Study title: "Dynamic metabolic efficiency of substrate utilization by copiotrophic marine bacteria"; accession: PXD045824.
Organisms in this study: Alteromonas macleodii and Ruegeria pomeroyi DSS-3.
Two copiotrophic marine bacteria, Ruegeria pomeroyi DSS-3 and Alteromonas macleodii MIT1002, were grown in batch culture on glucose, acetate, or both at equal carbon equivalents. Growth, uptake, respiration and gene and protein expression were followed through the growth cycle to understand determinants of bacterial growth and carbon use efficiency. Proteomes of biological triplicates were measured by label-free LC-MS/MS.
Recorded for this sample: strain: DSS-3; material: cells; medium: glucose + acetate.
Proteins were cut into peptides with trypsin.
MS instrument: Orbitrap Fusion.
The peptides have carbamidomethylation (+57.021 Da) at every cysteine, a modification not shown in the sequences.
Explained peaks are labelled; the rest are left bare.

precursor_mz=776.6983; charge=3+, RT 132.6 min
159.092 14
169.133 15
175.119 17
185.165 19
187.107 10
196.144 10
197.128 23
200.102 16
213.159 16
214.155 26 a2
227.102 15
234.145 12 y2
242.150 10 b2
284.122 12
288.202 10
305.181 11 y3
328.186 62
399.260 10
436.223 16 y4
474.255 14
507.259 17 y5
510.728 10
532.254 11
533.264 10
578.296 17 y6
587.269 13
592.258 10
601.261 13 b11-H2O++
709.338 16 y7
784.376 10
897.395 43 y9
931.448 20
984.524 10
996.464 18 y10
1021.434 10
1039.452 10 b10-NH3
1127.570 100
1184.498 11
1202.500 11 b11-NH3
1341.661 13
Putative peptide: QIGFAEHEGSYLVGMMAAMASK
ID confidence: 0.90
Molecular formula: C101H158N26O31S3 | Theoretical neutral mass: 2327.0748 Da | Error: -0.8 ppm | Backbone bonds with an ion: 9 of 21 | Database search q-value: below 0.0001 | Species: Ruegeria pomeroyi | Measured neutral mass: 2327.073 Da
Another precursor seems to contribute: VLDVPVFYFPAMR, charge 2, m/z 777.41; its peaks: y1 175.119, b2 213.159, b3 328.186, y6 784.376, y7 931.448, y9 1127.570, y11 1341.661